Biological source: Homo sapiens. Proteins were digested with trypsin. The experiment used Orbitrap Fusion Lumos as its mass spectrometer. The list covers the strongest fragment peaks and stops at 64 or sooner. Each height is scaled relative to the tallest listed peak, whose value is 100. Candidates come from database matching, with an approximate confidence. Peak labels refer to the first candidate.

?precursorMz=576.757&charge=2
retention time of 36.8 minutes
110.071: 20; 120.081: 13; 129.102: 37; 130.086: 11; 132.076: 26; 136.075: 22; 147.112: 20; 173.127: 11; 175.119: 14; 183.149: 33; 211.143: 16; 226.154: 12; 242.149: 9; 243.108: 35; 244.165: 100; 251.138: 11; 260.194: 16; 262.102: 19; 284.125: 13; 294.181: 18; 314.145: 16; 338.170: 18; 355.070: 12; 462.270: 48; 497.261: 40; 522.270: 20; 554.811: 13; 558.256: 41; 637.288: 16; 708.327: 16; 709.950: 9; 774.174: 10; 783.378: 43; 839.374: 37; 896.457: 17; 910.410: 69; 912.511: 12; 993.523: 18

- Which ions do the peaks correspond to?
  m/z 175.119: y1
m/z 522.270: y4
m/z 637.288: y5
m/z 708.327: y6
m/z 839.374: y7
m/z 910.410: y8
m/z 243.108: b2
m/z 314.145: b3
m/z 120.081: imm(F)

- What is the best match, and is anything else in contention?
  NQAMADAFER (prob. 99%)